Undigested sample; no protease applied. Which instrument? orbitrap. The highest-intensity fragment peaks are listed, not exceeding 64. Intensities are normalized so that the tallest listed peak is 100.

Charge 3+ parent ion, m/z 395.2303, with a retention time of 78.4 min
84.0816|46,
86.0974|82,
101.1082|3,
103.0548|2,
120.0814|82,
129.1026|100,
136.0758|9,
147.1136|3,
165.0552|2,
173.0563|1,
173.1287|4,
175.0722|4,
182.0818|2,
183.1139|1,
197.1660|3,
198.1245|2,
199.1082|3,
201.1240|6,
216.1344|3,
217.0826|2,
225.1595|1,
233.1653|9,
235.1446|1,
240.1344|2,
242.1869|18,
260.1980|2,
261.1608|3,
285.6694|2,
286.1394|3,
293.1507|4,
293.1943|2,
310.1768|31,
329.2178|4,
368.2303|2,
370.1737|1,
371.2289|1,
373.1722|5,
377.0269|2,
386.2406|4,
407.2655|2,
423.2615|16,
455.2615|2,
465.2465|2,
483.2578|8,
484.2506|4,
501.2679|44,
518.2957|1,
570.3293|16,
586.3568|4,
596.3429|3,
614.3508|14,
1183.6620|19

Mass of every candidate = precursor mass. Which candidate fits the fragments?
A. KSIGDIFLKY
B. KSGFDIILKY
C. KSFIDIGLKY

Choice A (KSIGDIFLKY). In terms of matched b and y ions, the counts are 10 for A, 4 for B and 4 for C.

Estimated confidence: 99%
Peaks accounted for:
y1 +Y 182.0818
y2 +K 310.1768
y3 +L 423.2615
y4 +F 570.3293
y4^2+ 285.6694
b2 +KS 216.1344
b3 +I 329.2178
b4 +G 386.2406
b5 +D 501.2679
b6 +I 614.3508
y2-NH3 293.1507
b2-H2O 198.1245
b2-NH3 199.1082
b4-H2O 368.2303
b5-H2O 483.2578
b6-H2O 596.3429
a1 101.1082
a6 586.3568
internal GD 173.0563
internal SI-CO 173.1287
internal SI-H2O 183.1139
internal SI 201.1240
internal IF-CO 233.1653
internal LK 242.1869
internal IF 261.1608
internal IGD 286.1394
internal SIGD 373.1722
immonium K-NH3 84.0816
immonium L/I 86.0974
immonium F 120.0814
immonium Y 136.0758